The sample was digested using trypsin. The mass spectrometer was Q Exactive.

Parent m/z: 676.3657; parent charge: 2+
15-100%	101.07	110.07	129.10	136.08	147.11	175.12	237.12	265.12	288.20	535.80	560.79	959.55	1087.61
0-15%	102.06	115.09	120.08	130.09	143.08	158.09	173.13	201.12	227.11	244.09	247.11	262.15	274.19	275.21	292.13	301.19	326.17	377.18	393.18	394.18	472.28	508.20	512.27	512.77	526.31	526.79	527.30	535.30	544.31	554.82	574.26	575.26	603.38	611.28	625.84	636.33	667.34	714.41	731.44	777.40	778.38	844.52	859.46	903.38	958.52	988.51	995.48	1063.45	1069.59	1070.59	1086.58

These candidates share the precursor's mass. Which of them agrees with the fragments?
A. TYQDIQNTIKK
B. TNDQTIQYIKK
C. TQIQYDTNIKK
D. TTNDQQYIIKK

Which one? A, TYQDIQNTIKK.

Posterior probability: 0.99
Fragment assignments:
| m/z | ion |
|---|---|
| 101.07 | Q immonium |
| 129.10 | y1-H2O+ |
| 130.09 | y1-NH3+ |
| 136.08 | Y immonium |
| 147.11 | y1+ |
| 237.12 | a2+ |
| 244.09 | internal QD |
| 247.11 | b2-H2O+ |
| 265.12 | b2+ |
| 275.21 | y2+ |
| 292.13 | internal YQ |
| 393.18 | b3+ |
| 508.20 | b4+ |
| 535.30 | y9-H2O++ |
| 535.80 | y9-NH3++ |
| 544.31 | y9++ |
| 603.38 | y5+ |
| 625.84 | y10++ |
| 714.41 | y6-NH3+ |
| 731.44 | y6+ |
| 844.52 | y7+ |
| 959.55 | y8+ |
| 1069.59 | y9-H2O+ |
| 1070.59 | y9-NH3+ |
| 1087.61 | y9+ |